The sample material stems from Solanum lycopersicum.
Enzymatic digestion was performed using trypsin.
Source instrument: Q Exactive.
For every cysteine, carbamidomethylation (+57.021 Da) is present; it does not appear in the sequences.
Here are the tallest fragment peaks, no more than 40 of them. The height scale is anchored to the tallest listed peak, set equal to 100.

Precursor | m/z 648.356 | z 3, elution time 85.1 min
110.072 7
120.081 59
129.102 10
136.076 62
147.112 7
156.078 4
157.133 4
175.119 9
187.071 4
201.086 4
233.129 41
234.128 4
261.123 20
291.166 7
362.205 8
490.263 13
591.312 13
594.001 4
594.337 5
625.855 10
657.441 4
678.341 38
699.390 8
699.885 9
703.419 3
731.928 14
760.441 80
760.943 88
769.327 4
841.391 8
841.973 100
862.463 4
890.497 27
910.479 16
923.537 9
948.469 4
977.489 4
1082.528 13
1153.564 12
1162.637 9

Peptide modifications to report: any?
None to report.

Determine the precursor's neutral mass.
Using (m/z − 1.00728) × 3, the mass is 1942.046 Da.

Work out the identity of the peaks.
120.08 imm F; 136.08 imm Y; 175.12 y(1); 233.13 a(2); 261.12 b(2); 594.00 y(16)³⁺; 594.34 b(11)²⁺; 703.42 y(12)²⁺; 731.93 y(13)²⁺; 760.44 y(14)²⁺; 760.94 y(14)²⁺ M+1; 841.97 y(15)²⁺; 890.50 y(16)²⁺; 910.48 y(8); 1162.64 y(10)-NH3

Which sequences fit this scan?
- YPYGGIILRPGFIYGTR, firm